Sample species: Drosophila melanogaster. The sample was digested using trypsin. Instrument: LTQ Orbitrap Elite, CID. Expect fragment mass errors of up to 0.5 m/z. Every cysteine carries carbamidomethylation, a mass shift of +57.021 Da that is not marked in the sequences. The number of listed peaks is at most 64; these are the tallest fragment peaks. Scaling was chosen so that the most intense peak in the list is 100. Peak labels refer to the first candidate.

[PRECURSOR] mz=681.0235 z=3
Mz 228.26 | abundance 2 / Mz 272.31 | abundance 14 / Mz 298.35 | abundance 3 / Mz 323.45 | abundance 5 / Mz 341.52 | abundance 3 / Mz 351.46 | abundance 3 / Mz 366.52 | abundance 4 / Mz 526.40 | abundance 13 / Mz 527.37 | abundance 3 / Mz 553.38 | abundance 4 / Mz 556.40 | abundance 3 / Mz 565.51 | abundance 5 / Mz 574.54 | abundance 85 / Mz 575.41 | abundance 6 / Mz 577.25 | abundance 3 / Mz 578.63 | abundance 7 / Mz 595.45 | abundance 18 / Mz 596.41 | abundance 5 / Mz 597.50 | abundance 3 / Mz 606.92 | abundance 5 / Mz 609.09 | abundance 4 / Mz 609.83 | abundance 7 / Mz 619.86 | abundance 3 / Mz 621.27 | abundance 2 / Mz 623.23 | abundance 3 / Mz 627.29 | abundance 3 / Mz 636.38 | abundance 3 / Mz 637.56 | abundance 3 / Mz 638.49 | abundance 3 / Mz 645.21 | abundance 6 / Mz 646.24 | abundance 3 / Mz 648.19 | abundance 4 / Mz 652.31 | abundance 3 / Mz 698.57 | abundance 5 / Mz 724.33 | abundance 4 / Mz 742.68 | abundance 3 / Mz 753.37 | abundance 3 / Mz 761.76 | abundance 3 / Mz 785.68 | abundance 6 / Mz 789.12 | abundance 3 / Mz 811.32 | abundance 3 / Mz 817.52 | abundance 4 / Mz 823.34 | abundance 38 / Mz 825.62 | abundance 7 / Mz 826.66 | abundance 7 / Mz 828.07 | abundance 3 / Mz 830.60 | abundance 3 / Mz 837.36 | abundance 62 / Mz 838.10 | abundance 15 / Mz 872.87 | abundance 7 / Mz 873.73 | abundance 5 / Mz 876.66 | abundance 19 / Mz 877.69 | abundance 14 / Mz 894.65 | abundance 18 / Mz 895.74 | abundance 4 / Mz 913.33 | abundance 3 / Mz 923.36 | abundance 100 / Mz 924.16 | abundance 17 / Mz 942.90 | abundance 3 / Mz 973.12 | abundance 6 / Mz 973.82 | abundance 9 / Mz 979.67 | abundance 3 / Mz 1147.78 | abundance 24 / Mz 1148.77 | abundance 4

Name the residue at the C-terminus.
R (arginine).

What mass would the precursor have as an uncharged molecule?
The calculation (m/z − 1.00728) × 3 returns 2040.049 Da.

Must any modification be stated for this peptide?
The answer is no.

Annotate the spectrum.
y(2) +PR = 272.31; y(5) +PPE = 595.45; y(7) +TE = 825.62; y(10) +PPK = 1147.78; y(10)^2 = 574.54; y(15)^2 = 837.36; y(17)^2 +TA = 923.36; b(3) +PVT = 298.35; b(9) = 894.65; b(12)^2 +PPK = 609.09; b(17)-H2O^2 or b(9)-H2O = 876.66; y(5)+i = 596.41; b(9)+i = 895.74; y(10)+i = 1148.77

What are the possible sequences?
PVTAPAELDPPKTEPPEPR (confidence 99%)